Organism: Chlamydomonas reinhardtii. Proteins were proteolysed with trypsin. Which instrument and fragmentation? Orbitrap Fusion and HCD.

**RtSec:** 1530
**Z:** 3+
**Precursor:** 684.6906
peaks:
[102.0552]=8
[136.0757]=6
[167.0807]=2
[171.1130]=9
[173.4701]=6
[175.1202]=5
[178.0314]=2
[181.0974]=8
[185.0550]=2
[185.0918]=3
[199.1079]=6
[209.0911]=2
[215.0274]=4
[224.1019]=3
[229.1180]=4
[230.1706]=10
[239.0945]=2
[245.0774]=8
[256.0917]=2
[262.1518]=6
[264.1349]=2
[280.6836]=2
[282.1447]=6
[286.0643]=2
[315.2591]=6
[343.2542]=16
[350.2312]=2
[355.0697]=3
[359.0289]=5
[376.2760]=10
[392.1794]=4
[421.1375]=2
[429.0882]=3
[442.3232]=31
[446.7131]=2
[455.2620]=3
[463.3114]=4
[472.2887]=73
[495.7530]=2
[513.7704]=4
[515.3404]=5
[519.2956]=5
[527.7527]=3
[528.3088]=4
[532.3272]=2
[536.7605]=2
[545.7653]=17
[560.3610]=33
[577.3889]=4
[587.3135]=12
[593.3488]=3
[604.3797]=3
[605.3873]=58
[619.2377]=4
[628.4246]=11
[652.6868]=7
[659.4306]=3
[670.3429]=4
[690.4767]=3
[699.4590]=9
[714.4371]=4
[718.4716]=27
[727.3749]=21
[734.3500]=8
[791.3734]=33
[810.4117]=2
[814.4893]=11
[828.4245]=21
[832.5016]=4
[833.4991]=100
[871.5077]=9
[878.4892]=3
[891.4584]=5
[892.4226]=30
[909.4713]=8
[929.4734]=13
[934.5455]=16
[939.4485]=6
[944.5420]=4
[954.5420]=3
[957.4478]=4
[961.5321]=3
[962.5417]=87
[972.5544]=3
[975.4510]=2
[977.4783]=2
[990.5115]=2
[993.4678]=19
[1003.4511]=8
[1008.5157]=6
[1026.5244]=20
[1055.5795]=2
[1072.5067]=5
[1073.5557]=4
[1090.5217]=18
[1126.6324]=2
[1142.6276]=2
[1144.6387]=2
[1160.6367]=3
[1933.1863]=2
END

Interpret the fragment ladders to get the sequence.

At charge 3+, a precursor m/z of 684.6906 gives a neutral mass of 2051.050 Da.

Beginning at water plus a proton (19.018), read the y ions from the C-terminus:
y1 175.1202: +156.1024 = R
y2 262.1518: +87.0316 = S
y4 472.2887: +210.1369 = a gap, perhaps L/I + P
y5 587.3135: +115.0248 = D
y6 734.3500: +147.0365 = M(+15.99)
y7 791.3734: +57.0234 = G
y8 892.4226: +101.0492 = T
y9 993.4678: +101.0452 = T
y10 1090.5217: +97.0539 = P
The whole peptide (MH+) lies 961.54 above the last y ion, matching a gap of unknown composition

The b series goes from the N-terminus, and its starting value is a proton (1.007):
b1 343.2542: +342.2469 = L/I with the terminal +229.16
b2 442.3232: +99.0690 = V
b3 605.3873: +163.0641 = Y
b4 718.4716: +113.0843 = L/I
b5 833.4991: +115.0275 = D
b6 962.5417: +129.0426 = E
b8 1160.6367: +198.0950 = a gap, perhaps P + T

Reading, N- to C-terminus: (+229.16)-LVYLDEPTTGM(+15.99)D(210.1369 Da)SR (unresolved stretches are given as masses). I and L are not distinguished.

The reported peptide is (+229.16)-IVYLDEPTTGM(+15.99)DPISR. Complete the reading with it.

210.1369 = PI (calculated 210.137)
The whole peptide comes to 2051.045 Da, against 2051.050 measured.

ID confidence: 99%
Ion assignments: 102.06 Imm-E | 136.08 Imm-Y | 171.11 PT-CO internal | 175.12 y1 | 181.10 PT-H2O internal | 199.11 PT internal | 229.12 LD internal | 230.17 cleaved tag | 245.08 DE internal | 262.15 y2 | 315.26 a1 | 343.25 b1 | 392.18 YLD internal | 421.14 TGM(+15.99)D internal | 442.32 b2 | 446.71 y8^2+ | 455.26 y4-NH3 | 472.29 y4 | 536.76 y10-H2O^2+ | 545.77 y10^2+ | 577.39 a3 | 587.31 y5 | 605.39 b3 | 619.24 PTTGM(+15.99)D internal | 690.48 a4 | 718.47 b4 | 727.37 y7-CH4SO | 734.35 y6 | 791.37 y7 | 828.42 y8-CH4SO | 833.50 b5 | 892.42 y8 | 929.47 y9-CH4SO | 934.55 a6 | 962.54 b6 | 975.45 y9-H2O | 993.47 y9 | 1026.52 y10-CH4SO | 1072.51 y10-H2O | 1090.52 y10 | 1142.63 b8-H2O | 1160.64 b8